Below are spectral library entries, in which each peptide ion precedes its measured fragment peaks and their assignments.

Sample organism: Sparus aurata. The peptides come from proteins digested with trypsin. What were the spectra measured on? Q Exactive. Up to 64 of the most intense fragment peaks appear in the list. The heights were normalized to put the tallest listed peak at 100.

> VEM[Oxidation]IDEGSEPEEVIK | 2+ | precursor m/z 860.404
147.112=12 y1
157.550=9
176.300=10
179.923=11
181.570=10
196.439=10
201.123=16 a2
217.118=17
229.117=37 b2
233.131=41 int(M[Oxidation]I-CO)
245.076=10 int(DE)
260.196=28 y2
261.126=14 int(M[Oxidation]I)
277.085=20 int(EM[Oxidation])
282.884=11
286.033=10
302.098=14 int(DEG)
312.155=11 b3-CH4SO
356.144=35 int(EPE)
359.264=22 y3
361.154=11
376.153=100 b3
391.545=10
397.242=9
398.837=11
442.000=13
445.500=9
455.213=18 int(PEEV)
572.357=11
604.263=22 b5
617.302=12
714.400=63 y6
772.310=12 b7-H2O
844.448=14
930.473=14 y8
931.483=19
987.502=57 y9
1116.542=24 y10
1215.745=11
1231.567=50 y11
1232.570=62 y11 iso1
1237.645=11
1344.644=22 y12
1714.505=11
Match probability: 99%